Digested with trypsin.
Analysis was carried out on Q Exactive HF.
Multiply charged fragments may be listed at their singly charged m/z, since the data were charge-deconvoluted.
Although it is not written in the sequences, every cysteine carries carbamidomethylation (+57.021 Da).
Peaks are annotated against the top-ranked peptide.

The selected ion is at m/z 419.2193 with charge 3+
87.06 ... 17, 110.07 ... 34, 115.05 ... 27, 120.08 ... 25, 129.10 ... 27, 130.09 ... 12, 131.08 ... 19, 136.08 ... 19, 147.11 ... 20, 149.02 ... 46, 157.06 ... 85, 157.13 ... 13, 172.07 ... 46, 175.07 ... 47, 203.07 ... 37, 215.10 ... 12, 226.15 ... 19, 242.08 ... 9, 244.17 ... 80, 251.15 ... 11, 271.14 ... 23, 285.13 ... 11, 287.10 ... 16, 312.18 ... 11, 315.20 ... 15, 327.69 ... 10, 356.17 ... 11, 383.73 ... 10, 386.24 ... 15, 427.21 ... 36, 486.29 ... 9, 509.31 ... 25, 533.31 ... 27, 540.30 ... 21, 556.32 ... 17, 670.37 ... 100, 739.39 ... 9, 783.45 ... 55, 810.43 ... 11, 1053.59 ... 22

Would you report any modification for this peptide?
No modifications to list.

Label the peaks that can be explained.
147.11 → y1 +K
244.17 → y2 +P
315.20 → y3 +A
386.24 → y4 +A
533.31 → y5 +F
670.37 → y6 +H
783.45 → y7 +I
1053.59 → y10 +GNV
203.07 → b2 +SD
129.10 → y1-18
130.09 → y1-17
226.15 → y2-18
242.08 → b3-18
175.07 → a2
172.07 → internal-GN
251.15 → internal-IH
271.14 → internal-GNV
285.13 → internal-HF
287.10 → internal-DGN
356.17 → internal-HFA
427.21 → internal-HFAA
87.06 → immonium N
110.07 → immonium H
120.08 → immonium F

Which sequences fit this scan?
1. SDGNVIHFAAPK [99%]

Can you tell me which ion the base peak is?
At m/z 670.37: y6, corresponding to the last 6 residues (HFAAPK), charge 1+.

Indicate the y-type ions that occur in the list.
y1, y2, y3, y4, y5, y6, y7 and y10.

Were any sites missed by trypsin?
No.